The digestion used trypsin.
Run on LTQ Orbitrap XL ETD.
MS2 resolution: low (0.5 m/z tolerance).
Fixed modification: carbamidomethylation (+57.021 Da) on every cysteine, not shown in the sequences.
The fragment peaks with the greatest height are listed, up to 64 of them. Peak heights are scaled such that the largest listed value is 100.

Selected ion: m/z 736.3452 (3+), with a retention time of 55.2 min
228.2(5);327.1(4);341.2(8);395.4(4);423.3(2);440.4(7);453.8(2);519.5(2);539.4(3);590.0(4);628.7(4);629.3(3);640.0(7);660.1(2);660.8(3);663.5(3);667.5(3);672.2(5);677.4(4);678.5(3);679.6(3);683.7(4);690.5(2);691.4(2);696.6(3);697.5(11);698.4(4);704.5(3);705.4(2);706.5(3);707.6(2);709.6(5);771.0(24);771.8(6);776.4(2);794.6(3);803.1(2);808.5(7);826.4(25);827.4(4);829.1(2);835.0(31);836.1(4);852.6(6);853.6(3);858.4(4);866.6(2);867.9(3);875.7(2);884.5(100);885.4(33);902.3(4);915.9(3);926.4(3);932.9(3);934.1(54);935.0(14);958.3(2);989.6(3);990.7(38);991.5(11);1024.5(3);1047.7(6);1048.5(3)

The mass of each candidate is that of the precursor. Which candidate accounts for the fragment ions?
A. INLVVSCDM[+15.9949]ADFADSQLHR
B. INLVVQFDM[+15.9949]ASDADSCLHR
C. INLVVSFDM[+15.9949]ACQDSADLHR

B (INLVVQFDM[+15.9949]ASDADSCLHR).

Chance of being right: 99%
Assigned peaks: b2 228.2 | b3 341.2 | b4 440.4 | b5 539.4 | y11^2+ 640.0 | b6 667.5 | y12^2+ 697.5 | y13^2+ 771.0 | y14^2+ 835.0 | y7 858.4 | y15^2+ 884.5 | y16^2+ 934.1 | y17^2+ 990.7